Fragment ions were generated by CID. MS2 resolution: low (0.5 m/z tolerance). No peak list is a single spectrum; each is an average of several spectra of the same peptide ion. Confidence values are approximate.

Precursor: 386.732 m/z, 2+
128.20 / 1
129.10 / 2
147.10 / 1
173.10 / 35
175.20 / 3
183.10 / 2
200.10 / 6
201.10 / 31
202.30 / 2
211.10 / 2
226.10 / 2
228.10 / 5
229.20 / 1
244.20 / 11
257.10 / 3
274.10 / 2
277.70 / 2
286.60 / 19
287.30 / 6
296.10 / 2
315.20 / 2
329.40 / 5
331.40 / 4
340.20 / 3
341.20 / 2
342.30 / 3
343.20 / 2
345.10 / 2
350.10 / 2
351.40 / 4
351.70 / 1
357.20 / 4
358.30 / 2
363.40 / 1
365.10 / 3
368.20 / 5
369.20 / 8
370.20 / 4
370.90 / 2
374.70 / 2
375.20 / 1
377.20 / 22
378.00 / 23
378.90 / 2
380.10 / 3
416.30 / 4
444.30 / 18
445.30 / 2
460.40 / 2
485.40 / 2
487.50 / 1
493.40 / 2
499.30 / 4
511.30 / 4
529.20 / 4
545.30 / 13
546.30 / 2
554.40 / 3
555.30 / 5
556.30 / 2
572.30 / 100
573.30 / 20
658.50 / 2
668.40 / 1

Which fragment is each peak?
y2 244.20
y3 357.20
y4 444.30
y5 572.30
y5^2+ 286.60
b2 201.10
b4 416.30
b5 529.20
y3-17 340.20
y5-18 554.40
y5-17 555.30
b5-18 511.30
a2 173.10
prec-18^2+ 378.00
y4 iso1 445.30
y5-17 iso1 556.30
y5 iso1 573.30

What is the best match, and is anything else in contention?
SLQSLPK, very high